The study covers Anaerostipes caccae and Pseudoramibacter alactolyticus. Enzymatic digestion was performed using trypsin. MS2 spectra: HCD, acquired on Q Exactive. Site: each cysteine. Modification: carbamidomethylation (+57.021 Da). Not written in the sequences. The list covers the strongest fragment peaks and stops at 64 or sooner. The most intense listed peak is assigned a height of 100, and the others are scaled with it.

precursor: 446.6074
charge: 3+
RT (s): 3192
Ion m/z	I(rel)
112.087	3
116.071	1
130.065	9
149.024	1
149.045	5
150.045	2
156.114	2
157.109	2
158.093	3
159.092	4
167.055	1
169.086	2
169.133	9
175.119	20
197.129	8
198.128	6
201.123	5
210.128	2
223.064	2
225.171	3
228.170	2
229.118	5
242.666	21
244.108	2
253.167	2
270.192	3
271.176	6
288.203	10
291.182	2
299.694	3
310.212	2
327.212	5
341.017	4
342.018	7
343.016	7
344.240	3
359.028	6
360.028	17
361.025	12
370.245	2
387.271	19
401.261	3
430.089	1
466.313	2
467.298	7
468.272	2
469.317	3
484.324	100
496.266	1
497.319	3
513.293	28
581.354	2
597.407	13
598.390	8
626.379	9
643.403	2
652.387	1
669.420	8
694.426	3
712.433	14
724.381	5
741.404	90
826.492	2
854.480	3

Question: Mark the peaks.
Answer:
175.119  y1+
288.203  y2+
387.271  y3+
484.324  y4+
242.666  y4++
597.407  y5+
712.433  y6+
270.192  b2+
327.212  b3+
513.293  b4+
626.379  b5+
741.404  b6+
854.480  b7+
157.109  y1-H2O+
158.093  y1-NH3+
271.176  y2-NH3+
370.245  y3-NH3+
466.313  y4-H2O+
467.298  y4-NH3+
694.426  y6-H2O+
253.167  b2-NH3+
496.266  b4-NH3+
724.381  b6-NH3+
826.492  a7+
169.133  internal PV-CO
197.129  internal PV
201.123  internal LD-CO
229.118  internal LD
244.108  internal GW
310.212  internal LPV
112.087  imm(R-NH3)
159.092  imm(W)

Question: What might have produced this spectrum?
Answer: RLGWLDLPVLR - very strong, 99%

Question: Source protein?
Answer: Adenylosuccinate synthetase (purA, E6MJV0, Pseudoramibacter alactolyticus), residues 321 to 331.

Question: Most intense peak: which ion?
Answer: The peak at m/z 484.324 belongs to y4+, i.e. the last 4 residues (PVLR), charge 1+.